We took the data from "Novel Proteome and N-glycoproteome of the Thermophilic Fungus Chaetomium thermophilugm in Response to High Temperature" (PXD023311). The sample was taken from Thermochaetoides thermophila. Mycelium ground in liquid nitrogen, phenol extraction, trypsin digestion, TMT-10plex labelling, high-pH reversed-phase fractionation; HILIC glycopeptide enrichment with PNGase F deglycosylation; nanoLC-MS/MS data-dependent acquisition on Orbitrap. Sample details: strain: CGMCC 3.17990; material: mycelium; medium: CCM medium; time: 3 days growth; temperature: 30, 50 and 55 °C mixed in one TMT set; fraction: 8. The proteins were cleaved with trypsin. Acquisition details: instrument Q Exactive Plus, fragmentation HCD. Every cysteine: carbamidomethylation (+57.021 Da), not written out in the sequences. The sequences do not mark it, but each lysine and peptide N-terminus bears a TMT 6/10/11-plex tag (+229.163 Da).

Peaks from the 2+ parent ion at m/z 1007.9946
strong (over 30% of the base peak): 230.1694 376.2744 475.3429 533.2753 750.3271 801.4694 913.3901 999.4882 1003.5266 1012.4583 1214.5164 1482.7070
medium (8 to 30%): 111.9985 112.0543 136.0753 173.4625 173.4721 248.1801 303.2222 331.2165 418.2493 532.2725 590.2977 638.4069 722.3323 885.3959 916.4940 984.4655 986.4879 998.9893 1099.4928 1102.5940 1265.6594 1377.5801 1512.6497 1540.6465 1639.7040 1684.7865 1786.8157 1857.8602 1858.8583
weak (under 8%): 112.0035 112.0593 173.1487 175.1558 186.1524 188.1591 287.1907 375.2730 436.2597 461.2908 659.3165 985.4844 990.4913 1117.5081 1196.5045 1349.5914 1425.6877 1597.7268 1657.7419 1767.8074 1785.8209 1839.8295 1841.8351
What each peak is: 376.2744 = y1 +K | 475.3429 = y2 +V | 638.4069 = y3 +Y | 801.4694 = y4 +Y | 916.4940 = y5 +D | 1003.5266 = y6 +S | 1102.5940 = y7 +V | 1265.6594 = y8 +Y | 1425.6877 = y9 +C | 1482.7070 = y10 +G | 1597.7268 = y11 +D | 331.2165 = b1 +T | 418.2493 = b2 +S | 533.2753 = b3 +D | 590.2977 = b4 +G | 750.3271 = b5 +C | 913.3901 = b6 +Y | 1012.4583 = b7 +V | 1099.4928 = b8 +S | 1214.5164 = b9 +D | 1377.5801 = b10 +Y | 1540.6465 = b11 +Y | 1639.7040 = b12 +V | 1196.5045 = b9-H2O | 303.2222 = a1 | 722.3323 = a5 | 885.3959 = a6 | 984.4655 = a7 | 1349.5914 = a10 | 1512.6497 = a11 | 998.9893 = prec-H2O++ | 999.4882 = prec-NH3++ | 136.0753 = Imm-Y | 230.1694 = tag ion
What it could be: {"TSDGCYVSDYYVK": "99%"}
Molecular formula: C84[13C]8H137N17[15N]2O29S
Precursor mass error: -0.6 ppm
Explained intensity: 82%